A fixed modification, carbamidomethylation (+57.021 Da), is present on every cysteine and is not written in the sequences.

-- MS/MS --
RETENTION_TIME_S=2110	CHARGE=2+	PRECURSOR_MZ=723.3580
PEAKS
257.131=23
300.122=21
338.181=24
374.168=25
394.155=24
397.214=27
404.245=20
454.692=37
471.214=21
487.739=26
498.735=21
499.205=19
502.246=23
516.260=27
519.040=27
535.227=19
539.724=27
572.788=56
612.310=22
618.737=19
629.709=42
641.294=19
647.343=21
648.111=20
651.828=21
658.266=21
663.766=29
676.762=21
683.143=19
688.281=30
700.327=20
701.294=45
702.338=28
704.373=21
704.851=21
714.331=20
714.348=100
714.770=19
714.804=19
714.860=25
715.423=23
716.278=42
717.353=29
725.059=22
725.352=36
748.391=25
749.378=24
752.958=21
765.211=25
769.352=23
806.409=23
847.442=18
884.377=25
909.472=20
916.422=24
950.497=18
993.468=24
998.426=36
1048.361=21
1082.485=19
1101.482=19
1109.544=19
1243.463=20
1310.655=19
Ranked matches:
1. HSLCTVTGWGLSK: 0.40
2. another sequence or form: 0.60
Assigned peaks: y4 at 404.245, y6 at 647.343, y7 at 748.391, b3 at 338.181, b12-18^2+ at 641.294, p-18^2+ at 714.348, p-17^2+ at 714.860

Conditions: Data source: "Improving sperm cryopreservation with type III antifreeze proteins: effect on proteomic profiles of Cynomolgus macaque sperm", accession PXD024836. Protein cleavage by trypsin. Data were collected on timsTOF Pro.